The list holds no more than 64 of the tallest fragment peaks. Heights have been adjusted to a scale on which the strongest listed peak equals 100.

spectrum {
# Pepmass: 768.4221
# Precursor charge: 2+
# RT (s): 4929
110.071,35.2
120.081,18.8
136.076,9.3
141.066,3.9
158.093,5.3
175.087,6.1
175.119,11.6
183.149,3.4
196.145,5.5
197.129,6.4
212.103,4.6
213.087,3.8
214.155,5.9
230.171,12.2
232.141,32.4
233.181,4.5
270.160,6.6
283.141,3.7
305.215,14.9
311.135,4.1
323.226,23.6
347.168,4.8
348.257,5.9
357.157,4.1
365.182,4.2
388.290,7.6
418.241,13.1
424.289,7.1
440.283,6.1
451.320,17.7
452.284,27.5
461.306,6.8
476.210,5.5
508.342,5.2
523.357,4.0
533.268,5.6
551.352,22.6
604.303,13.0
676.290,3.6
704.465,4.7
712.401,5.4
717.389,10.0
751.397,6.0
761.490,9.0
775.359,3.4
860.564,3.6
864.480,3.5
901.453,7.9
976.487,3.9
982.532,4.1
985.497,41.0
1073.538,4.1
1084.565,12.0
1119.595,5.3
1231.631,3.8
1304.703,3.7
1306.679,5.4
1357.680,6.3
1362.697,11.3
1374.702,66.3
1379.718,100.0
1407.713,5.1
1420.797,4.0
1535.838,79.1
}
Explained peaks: {"y1+": 175.119, "y2+": 232.141, "y3+": 347.168, "y4+": 476.210, "y6+": 676.290, "y7+": 775.359, "y9+": 985.497, "y10+": 1084.565, "b1+": 452.284, "b2+": 551.352, "b4+": 761.490, "b5+": 860.564, "b9+": 1304.703, "y1-NH3+": 158.093, "a1+": 424.289, "a2+": 523.357, "precursor+": 1535.838, "Imm-F": 120.081, "whole tag": 305.215}
Candidate: [TMTpro]-FVPIVAEEDGR
Confidence: 0.99
Molecular formula: C63[13C]7H111N15[15N]2O21; Theoretical neutral mass: 1534.8316 Da; Bonds covered: 8 of 10; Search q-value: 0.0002; Protein: ATP-sensitive inward rectifier potassium channel 11 (Kcnj11, P70673); Species: Rattus norvegicus; Neutral mass: 1534.830 Da

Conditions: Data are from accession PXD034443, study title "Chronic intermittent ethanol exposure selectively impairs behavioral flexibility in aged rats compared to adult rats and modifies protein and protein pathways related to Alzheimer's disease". Material from Rattus norvegicus was analysed. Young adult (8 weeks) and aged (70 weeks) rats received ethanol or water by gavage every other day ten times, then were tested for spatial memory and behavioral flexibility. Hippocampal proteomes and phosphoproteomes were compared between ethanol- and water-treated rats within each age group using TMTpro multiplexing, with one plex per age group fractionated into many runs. The sample: material: hippocampus; time: young adult (8 weeks old at start); tmt mix: ethanol gavage and water gavage rats; fraction: 2. Enzyme used for proteolysis: trypsin. What were the spectra measured on? Q Exactive HF.